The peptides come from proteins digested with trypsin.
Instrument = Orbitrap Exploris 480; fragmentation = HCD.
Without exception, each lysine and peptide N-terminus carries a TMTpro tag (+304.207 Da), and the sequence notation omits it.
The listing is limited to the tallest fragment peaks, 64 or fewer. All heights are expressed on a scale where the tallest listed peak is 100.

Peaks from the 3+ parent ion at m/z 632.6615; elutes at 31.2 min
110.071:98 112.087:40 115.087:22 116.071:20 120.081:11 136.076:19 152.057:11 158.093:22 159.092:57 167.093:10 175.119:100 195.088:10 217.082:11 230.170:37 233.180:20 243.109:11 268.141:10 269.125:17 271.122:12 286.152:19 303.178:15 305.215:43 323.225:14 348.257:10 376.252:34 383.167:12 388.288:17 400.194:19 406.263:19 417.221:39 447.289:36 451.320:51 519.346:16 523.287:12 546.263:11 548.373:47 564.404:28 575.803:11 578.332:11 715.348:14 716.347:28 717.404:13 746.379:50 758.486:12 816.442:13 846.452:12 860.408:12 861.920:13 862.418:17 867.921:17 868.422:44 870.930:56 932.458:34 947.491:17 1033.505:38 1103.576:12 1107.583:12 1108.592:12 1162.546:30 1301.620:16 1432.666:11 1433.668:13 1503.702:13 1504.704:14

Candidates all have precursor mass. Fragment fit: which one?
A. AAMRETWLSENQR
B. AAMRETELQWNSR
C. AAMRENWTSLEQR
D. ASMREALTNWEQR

A
Matched b and y fragment ions: 12 for A, 7 for B, 7 for C and 4 for D.

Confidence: 99%
Marked peaks:
* 175.12 = y1
* 303.18 = y2
* 417.22 = y3
* 546.26 = y4
* 746.38 = y6
* 932.46 = y7
* 1033.51 = y8
* 1162.55 = y9
* 376.25 = b1
* 447.29 = b2
* 578.33 = b3
* 575.80 = b7++
* 158.09 = y1-NH3
* 286.15 = y2-NH3
* 400.19 = y3-NH3
* 1301.62 = y10-NH3
* 1432.67 = y11-NH3
* 716.35 = y11-H2O++
* 1503.70 = y12-NH3
* 717.40 = b4-NH3
* 846.45 = b5-NH3
* 947.49 = b6-NH3
* 348.26 = a1
* 217.08 = int. SE
* 243.11 = int. NQ
* 112.09 = immonium R-NH3
* 159.09 = immonium W
* 305.22 = whole tag
* 1433.67 = y11-NH3 isotope
* 1504.70 = y12-NH3 isotope